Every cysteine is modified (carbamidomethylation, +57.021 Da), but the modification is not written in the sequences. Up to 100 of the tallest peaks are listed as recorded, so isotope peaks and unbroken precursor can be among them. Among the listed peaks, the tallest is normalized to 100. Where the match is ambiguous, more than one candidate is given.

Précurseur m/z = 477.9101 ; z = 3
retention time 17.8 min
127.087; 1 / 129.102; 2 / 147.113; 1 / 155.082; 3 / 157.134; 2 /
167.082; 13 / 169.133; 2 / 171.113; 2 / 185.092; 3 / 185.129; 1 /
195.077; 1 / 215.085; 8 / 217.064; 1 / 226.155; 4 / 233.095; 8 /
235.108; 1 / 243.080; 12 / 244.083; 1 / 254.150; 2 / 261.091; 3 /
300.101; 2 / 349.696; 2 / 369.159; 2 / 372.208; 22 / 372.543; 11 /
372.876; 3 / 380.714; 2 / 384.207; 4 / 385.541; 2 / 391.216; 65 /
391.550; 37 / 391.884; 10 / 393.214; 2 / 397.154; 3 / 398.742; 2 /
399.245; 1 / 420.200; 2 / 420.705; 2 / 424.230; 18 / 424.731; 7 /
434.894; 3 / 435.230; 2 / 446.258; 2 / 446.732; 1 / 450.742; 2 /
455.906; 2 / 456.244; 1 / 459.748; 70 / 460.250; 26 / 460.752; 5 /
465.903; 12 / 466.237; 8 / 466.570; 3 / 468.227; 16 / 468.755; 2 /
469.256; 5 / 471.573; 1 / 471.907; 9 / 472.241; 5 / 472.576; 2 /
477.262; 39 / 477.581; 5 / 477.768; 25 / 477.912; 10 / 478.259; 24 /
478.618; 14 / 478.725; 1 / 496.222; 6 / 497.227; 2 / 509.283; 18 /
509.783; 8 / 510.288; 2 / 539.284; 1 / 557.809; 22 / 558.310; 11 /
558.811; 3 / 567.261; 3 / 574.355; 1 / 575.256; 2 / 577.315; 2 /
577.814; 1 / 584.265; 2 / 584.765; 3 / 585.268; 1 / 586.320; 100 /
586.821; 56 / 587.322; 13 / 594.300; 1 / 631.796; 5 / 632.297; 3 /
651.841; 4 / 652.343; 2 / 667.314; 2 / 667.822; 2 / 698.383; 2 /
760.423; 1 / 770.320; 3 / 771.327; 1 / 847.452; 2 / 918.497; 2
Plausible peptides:
1. EMGPVASADKPTTK - 0.99
Modifications: none
Share of listed intensity explained: 72%
Order not shown by the fragments: A8-D9, P11-T13
Interpreted peaks:
147.113 y1 +K
446.258 y4 +PTT
574.355 y5 +K
760.423 y7 +AD
380.714 y7++
847.452 y8 +S
424.230 y8++
918.497 y9 +A
459.748 y9++
509.283 y10++ +V
557.809 y11++ +P
372.208 y11+++
586.320 y12++ +G
391.216 y12+++
651.841 y13++ +M
434.894 y13+++
261.091 b2 +EM
129.102 y1-H2O
450.742 y9-H2O++
577.315 y12-H2O++
243.080 b2-H2O
300.101 b3-H2O
397.154 b4-H2O
496.222 b5-H2O
567.261 b6-H2O
233.095 a2
471.907 precursor-H2O+++
477.912 precursor+++
127.087 internal-GP-CO
155.082 internal-GP
171.113 internal-VA
226.155 internal-KP
254.150 internal-GPV
244.083 b2-H2O isotope
372.543 y11+++ isotope
372.876 y11+++ 2nd isotope
391.550 y12+++ isotope
391.884 y12+++ 2nd isotope
424.731 y8++ isotope
435.230 y13+++ isotope
460.250 y9++ isotope
460.752 y9++ 2nd isotope
472.241 precursor-H2O+++ isotope
472.576 precursor-H2O+++ 2nd isotope
497.227 b5-H2O isotope
509.783 y10++ isotope
510.288 y10++ 2nd isotope
558.310 y11++ isotope
558.811 y11++ 2nd isotope
577.814 y12-H2O++ isotope
586.821 y12++ isotope
587.322 y12++ 2nd isotope
652.343 y13++ isotope

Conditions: The sample: run type: standard. Peptides were fragmented with HCD. The peptides are synthetic standards.